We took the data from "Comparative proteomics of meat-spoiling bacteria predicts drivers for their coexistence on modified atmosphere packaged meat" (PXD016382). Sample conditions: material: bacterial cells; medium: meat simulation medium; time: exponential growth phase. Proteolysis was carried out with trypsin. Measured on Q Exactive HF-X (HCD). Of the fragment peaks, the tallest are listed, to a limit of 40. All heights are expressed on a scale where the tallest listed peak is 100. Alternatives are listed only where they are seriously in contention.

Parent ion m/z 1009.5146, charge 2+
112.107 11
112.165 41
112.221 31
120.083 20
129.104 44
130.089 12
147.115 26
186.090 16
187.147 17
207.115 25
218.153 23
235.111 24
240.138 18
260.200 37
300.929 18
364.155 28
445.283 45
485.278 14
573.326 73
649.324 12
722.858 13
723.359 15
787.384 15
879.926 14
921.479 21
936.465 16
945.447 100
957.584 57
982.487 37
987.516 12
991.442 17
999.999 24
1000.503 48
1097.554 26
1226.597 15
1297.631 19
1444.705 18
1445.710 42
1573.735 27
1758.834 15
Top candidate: MTALRPPTNDEAFEGQIK
ID confidence: 90%
Not ruled out: n/a
Modifications: none
Theoretical neutral mass: 2016.9939 Da
Backbone bonds with an ion: 8 of 17
Protein match: DEAD-box ATP-dependent RNA helicase CshA (cshA, A0AAW8RAM1)
Position in protein: 367-384
Species: Carnobacterium divergens
Peak identities: 573.326 b5 | 445.283 y4 | 129.104 y1-H2O | 1445.710 y13 | 260.200 y2 | 147.115 y1 | 1097.554 b10 | 921.479 y8 | 120.083 imm(F) | 1297.631 b12 | 1444.705 b13 | 936.465 b17^2+ | 186.090 int(GQ) | 787.384 b14^2+ | 723.359 y13^2+ | 1758.834 b16 | 1226.597 b11 | 879.926 b16^2+ | 722.858 b13^2+ | 649.324 b12^2+ | 130.089 y1-NH3